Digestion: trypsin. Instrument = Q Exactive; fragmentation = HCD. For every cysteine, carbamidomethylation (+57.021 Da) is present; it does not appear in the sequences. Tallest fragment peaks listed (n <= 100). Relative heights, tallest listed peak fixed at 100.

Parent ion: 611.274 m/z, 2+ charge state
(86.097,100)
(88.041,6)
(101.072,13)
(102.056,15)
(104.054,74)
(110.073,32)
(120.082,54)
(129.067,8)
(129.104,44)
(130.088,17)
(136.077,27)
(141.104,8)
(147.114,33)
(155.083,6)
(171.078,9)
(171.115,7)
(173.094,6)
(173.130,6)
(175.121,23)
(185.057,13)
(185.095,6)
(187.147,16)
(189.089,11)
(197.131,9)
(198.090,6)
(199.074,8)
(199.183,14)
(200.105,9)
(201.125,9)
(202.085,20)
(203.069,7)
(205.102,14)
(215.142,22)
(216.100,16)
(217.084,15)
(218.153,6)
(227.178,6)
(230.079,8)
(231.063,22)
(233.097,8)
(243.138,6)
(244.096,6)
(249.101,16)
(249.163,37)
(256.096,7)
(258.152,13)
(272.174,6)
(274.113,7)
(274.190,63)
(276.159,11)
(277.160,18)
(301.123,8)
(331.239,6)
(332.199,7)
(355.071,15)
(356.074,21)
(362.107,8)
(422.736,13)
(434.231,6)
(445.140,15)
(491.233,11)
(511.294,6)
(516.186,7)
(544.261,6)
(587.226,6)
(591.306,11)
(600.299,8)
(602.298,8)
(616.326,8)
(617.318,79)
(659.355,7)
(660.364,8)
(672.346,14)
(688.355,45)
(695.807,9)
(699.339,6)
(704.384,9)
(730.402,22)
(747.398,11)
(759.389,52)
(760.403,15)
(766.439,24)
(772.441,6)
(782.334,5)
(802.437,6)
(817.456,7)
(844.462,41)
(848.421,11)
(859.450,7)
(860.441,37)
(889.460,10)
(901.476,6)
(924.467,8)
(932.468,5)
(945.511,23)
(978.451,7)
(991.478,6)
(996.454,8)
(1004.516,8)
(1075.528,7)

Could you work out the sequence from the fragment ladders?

The neutral mass calculated from the precursor m/z 611.274 and charge 2+ is 1220.533 Da.

y fragments, read from the C-terminus, starting with one water and one proton (19.018):
y1 175.121: +156.103 = R
y2 274.190: +99.069 = V
y 617.318: +343.128 = an unread stretch
y 688.355: +71.037 = A
y 759.389: +71.034 = A
y 860.441: +101.052 = T
y 991.478: +131.037 = M
The last y ion falls 230.06 short of MH+, which corresponds to maybe D + D

b series, read from the N-terminus, beginning at a proton (1.007):
b2 231.063: +230.056 = maybe D + D
b3 362.107: +131.044 = M

Result: (230.056 Da)MTAA(343.128 Da)VR, incomplete where a mass is shown.

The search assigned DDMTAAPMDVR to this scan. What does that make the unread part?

- DD: calculated 230.054, observed 230.056
- PMD: calculated 343.120, observed 343.128
The peptide's calculated mass is 1220.517 Da.

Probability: 0.99
Ions assigned: 175.121 [y1], 274.190 [y2], 617.318 [y5], 688.355 [y6], 759.389 [y7], 860.441 [y8], 991.478 [y9], 231.063 [b2], 362.107 [b3], 600.299 [y5-NH3], 445.140 [b4-H2O], 516.186 [b5-H2O], 587.226 [b6-H2O], 88.041 [a1], 203.069 [a2], 104.054 [immonium M]